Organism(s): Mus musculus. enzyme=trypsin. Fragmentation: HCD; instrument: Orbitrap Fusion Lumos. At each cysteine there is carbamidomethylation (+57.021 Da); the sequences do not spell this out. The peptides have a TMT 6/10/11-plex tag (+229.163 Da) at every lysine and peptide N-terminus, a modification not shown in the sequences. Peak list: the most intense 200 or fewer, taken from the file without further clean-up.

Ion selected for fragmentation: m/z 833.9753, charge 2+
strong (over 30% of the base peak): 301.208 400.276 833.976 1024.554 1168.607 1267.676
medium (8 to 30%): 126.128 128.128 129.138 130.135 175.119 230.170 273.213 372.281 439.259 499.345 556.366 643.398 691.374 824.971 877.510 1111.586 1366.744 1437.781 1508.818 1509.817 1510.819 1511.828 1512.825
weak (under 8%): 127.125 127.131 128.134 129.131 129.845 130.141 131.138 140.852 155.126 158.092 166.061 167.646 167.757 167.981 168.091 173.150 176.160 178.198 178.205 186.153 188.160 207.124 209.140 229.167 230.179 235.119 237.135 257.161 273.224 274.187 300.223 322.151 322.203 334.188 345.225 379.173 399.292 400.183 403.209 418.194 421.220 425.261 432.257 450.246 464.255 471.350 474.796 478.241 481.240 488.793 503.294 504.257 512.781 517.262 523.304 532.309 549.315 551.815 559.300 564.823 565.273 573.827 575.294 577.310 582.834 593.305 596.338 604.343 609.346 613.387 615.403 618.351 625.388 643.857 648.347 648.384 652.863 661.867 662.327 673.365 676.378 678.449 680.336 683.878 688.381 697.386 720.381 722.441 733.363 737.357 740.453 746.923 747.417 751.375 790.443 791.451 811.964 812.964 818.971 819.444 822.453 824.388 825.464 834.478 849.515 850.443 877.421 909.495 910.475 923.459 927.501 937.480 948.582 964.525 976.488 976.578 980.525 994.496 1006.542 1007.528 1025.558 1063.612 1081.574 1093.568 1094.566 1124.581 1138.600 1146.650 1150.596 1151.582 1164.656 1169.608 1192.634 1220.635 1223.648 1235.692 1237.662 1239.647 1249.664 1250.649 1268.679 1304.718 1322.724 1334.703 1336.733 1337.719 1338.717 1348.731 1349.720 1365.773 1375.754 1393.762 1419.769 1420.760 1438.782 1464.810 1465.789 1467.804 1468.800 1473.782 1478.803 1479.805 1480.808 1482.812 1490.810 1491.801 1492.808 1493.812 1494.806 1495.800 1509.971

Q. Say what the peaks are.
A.
175.119,y1
274.187,y2
345.225,y3
432.257,y4
503.294,y5
604.343,y6
691.374,y7
790.443,y8
927.501,y9
464.255,y9++
1024.554,y10
512.781,y10++
1111.586,y11
1168.607,y12
1267.676,y13
1366.744,y14
683.878,y14++
301.208,b1
400.276,b2
499.345,b3
556.366,b4
643.398,b5
740.453,b6
877.510,b7
439.259,b7++
976.578,b8
488.793,b8++
1063.612,b9
532.309,b9++
1164.656,b10
582.834,b10++
1235.692,b11
618.351,b11++
1322.724,b12
661.867,b12++
1393.762,b13
697.386,b13++
746.923,b14++
158.092,y1-NH3
257.161,y2-NH3
673.365,y7-H2O
909.495,y9-H2O
910.475,y9-NH3
1006.542,y10-H2O
1007.528,y10-NH3
1093.568,y11-H2O
1150.596,y12-H2O
1151.582,y12-NH3
1249.664,y13-H2O
1250.649,y13-NH3
1348.731,y14-H2O
625.388,b5-H2O
722.441,b6-H2O
523.304,b9-H2O++
1146.650,b10-H2O
573.827,b10-H2O++
609.346,b11-H2O++
1304.718,b12-H2O
652.863,b12-H2O++
1375.754,b13-H2O
688.381,b13-H2O++
273.213,a1
372.281,a2
471.350,a3
615.403,a5
849.515,a7
948.582,a8
1365.773,a13
824.971,p-H2O++
833.976,p++
207.124,internal PH-CO
209.140,internal HV-CO
235.119,internal PH
237.135,internal HV
322.151,internal SPH
334.188,internal PHV
379.173,internal GSPH
421.220,internal SPHV
593.305,internal PHVSTA
230.170,cleaved tag
126.128,reporter
127.125,reporter
127.131,reporter
128.128,reporter
128.134,reporter
129.131,reporter
129.138,reporter
130.135,reporter
130.141,reporter
131.138,reporter
791.451,y8 isotope
834.478,p++ isotope
1025.558,y10 isotope
1094.566,y11-H2O isotope
1169.608,y12 isotope
1268.679,y13 isotope

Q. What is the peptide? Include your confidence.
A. AVVGSPHVSTASAVR (confident, 99%)

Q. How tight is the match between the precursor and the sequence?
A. The mass error is -0.3 ppm, as the calculated m/z is 833.9755.

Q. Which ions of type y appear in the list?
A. y1, y2, y3, y4, y5, y6, y7, y8, y9, y10, y11, y12, y13 and y14.